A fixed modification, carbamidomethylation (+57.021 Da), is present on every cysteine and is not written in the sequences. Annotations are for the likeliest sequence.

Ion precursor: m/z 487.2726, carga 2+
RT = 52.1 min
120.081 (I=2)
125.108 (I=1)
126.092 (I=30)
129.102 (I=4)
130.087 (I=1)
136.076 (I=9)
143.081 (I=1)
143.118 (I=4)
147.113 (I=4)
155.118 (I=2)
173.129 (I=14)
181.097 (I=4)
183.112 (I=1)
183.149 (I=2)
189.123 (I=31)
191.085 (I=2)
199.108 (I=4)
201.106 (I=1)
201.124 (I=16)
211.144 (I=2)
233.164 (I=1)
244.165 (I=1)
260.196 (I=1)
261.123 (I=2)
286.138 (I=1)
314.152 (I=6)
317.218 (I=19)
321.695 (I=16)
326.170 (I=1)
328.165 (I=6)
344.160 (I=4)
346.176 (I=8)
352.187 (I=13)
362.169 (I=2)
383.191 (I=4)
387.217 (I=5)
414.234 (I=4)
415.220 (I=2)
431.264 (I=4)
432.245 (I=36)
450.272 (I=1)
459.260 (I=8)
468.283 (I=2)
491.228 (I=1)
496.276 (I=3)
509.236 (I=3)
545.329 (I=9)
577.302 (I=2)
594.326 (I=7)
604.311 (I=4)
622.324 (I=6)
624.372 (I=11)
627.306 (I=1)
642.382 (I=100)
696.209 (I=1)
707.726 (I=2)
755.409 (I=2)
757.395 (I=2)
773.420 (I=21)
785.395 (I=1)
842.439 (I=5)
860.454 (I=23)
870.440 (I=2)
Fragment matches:
147.113	y(1)+
260.196	y(2)+
317.218	y(3)+
432.245	y(4)+
545.329	y(5)+
642.382	y(6)+
321.695	y(6)++
773.420	y(7)+
387.217	y(7)++
860.454	y(8)+
201.124	b(2)+
129.102	y(1)-H2O+
130.087	y(1)-NH3+
414.234	y(4)-H2O+
415.220	y(4)-NH3+
842.439	y(8)-H2O+
183.112	b(2)-H2O+
314.152	b(3)-H2O+
173.129	a(2)+
183.149	int. PL-CO
211.144	int. PL
286.138	int. LN(deam)G
326.170	int. PLN(deam)
383.191	int. PLN(deam)G
496.276	int. PLN(deam)GL
Peptide call: LSMPLN(deam)GLK [99%]
PTMs: deamidation on N6
Calculated mass: 972.5314 Da
Precursor error: -0.8 ppm
Share of listed intensity explained: 62%
Cleavages seen: 8 of 8
Order taken from the database: none

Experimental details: Organism of origin: Homo sapiens. Fragmentation | HCD.